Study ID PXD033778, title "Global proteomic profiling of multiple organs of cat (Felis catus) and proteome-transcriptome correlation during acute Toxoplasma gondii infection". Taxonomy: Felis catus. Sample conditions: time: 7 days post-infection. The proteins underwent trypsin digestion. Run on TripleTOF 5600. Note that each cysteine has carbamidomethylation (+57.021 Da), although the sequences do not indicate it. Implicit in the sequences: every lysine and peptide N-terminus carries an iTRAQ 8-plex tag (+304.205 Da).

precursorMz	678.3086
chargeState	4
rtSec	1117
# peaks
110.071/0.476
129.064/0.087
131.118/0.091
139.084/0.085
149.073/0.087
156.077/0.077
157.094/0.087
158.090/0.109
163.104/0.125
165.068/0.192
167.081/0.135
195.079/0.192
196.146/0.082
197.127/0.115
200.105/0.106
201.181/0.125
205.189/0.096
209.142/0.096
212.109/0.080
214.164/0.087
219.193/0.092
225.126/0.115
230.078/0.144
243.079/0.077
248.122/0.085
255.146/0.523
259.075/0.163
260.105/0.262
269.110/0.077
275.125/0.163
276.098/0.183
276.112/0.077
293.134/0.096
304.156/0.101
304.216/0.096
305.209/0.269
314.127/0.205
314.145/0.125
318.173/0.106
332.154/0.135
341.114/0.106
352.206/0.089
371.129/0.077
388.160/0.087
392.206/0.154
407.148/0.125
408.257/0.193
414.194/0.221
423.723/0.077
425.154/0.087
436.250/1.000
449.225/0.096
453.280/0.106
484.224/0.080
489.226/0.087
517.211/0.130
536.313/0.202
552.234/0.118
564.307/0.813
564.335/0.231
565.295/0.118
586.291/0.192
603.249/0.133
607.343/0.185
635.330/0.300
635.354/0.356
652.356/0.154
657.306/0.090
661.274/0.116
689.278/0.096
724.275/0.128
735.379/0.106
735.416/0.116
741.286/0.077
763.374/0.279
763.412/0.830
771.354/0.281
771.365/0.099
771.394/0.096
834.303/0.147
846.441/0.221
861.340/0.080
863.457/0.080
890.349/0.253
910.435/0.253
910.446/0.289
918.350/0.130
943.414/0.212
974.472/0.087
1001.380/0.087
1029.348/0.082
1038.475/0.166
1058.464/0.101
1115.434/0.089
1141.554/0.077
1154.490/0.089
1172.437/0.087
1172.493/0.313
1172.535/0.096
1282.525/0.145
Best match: MQAQM[+15.9949]QMQLQGGDGDGGAHGHHV
Confidence in the match: 95%
Mods: oxidation on M5 | Calculated mass: 2709.2113 Da | Matched intensity: 41% | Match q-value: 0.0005 | Source protein: Septin (SEPTIN2, A0ABI7XG04) | Observed mass: 2709.205 Da
Fragment ions:
ion	m/z
imm. H	110.071
internal-GGD	230.078
y2	255.146
y3	392.206
a1	408.257
b1	436.250
y4	449.225
a2	536.313
b2	564.307
y5	586.291
a3	607.343
b3	635.354
a4	735.416
b4	763.412
y16^2	771.354
y8	771.365
b5	910.446
y10	943.414
y13-H2O	1154.490
y13	1172.493
y14-H2O	1282.525